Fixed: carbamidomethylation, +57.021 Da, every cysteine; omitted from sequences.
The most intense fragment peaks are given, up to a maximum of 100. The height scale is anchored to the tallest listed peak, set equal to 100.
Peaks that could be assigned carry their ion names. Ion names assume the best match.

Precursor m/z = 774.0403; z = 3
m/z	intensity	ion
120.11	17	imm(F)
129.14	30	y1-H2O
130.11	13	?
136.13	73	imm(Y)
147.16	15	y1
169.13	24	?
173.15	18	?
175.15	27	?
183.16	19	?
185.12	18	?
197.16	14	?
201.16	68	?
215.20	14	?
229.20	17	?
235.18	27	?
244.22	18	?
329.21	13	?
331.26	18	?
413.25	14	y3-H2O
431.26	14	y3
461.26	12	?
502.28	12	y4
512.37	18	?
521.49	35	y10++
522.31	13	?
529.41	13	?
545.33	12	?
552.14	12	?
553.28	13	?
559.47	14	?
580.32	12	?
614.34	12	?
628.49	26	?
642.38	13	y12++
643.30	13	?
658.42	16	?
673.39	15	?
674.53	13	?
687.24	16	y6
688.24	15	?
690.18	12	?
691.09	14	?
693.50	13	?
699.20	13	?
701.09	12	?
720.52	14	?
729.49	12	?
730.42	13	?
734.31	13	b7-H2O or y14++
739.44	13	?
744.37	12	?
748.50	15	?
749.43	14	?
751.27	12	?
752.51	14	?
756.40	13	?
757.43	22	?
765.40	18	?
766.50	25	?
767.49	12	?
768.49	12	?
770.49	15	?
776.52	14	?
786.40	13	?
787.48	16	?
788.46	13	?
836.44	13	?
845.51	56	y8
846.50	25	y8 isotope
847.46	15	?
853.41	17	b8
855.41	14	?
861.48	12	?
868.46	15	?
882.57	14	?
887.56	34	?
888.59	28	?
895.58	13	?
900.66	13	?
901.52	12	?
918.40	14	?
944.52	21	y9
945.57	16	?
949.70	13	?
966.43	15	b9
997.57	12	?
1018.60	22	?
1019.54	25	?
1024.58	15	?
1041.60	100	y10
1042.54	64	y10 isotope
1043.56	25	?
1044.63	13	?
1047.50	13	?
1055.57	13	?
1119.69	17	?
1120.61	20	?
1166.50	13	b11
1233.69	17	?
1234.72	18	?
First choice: YGESEADTIAELPVGTANAHFK, very strong, 99%
Elemental formula: C102H154N26O36 | Theoretical neutral mass: 2319.1019 Da | Precursor mass error: -1.2 ppm | Intensity explained: 30% | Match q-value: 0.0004 | Neutral mass: 2319.099 Da

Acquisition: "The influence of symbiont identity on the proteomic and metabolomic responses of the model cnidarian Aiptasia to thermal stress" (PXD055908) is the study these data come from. The sample is from Exaiptasia diaphana. Experimental condition: material: host tissue fraction (symbionts removed). Digest: trypsin. The spectra come from Orbitrap Fusion Lumos, and fragmentation was by HCD. Expect fragment mass errors of up to 0.5 m/z.